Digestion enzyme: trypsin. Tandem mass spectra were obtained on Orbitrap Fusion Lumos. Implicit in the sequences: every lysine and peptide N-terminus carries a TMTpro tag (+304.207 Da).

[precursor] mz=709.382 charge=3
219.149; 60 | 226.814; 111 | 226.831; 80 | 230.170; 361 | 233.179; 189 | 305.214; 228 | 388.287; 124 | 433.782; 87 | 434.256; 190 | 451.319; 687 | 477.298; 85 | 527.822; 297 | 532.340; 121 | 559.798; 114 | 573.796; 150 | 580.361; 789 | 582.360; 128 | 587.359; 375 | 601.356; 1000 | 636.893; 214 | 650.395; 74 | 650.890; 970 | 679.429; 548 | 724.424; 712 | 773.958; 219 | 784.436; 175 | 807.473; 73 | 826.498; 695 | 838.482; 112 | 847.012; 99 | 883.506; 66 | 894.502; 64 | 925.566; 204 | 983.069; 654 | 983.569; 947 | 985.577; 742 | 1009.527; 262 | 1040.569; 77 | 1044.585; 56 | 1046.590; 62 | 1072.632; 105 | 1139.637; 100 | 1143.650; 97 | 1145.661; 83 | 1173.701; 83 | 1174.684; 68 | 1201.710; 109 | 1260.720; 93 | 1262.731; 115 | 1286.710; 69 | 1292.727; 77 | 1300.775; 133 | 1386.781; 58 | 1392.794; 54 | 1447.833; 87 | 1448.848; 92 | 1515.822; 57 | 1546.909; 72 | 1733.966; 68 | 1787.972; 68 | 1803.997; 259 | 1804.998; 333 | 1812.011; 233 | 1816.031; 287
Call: NIFQSDHPVAMMK, highly likely, 90%
Mods: only the fixed ones
Monoisotopic mass: 2125.1309 Da
Matched intensity: 13%
Observed mass: 2125.124 Da
Peak labels:
m/z 305.21: tag ion
m/z 451.32: y1
m/z 532.34: b2
m/z 573.80: b7++
m/z 582.36: y2
m/z 784.44: y4
m/z 807.47: b4
m/z 883.51: y5
m/z 894.50: b5
m/z 1009.53: b6
Likely interfering peptide: EKSTFVFVEK, 3+, precursor 709.43. Ions: y2 580.36, y3 679.43, y4 826.50, y5 925.57, y6 1072.63, b5 1201.71, y8 1260.72, b6 1300.78, b8 1546.91